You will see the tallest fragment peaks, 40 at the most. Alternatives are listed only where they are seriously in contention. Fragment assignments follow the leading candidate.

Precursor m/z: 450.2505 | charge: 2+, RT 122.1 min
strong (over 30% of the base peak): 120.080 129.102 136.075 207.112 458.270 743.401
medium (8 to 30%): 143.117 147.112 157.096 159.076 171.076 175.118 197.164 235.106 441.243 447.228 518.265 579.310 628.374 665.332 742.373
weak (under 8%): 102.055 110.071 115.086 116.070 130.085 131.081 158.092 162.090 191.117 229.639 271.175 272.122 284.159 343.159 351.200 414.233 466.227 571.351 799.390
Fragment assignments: a(2) at 129.102, y(4) at 458.270, y(7) at 743.401, y(6) at 628.374, y(1) at 175.118, b(2) at 157.096, prec-H2O^2+ at 441.243, int(P[Oxidation]G) at 171.076, y(1)-NH3 at 158.092, b(3) at 272.122, y(2)-NH3 at 271.175, y(5) at 571.351, y(4)^2+ at 229.639, int(GLP[Oxidation]) at 284.159
Plausible peptides:
1) GVDGLP[Oxidation]GLR (0.75)
2) anything else (0.25)

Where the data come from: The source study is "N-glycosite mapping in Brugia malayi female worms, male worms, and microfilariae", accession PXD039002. This sample is of Brugia malayi origin. Worm lysis in SDS/DTT, FASP trypsin digestion, optional Fbs1-GYR N-glycopeptide enrichment, PNGase F deglycosylation in 18O water; nanoLC C18 (Aurora 25 cm) 180 min gradient, Q Exactive, top-10 stepped-energy HCD, technical triplicates. Sample details: material: whole worms; time: adult male; treatment: PNGase F deglycosylation in 18O water; extract: total tryptic peptides (no enrichment). The proteins underwent trypsin digestion. The mass spectrometer was Q Exactive.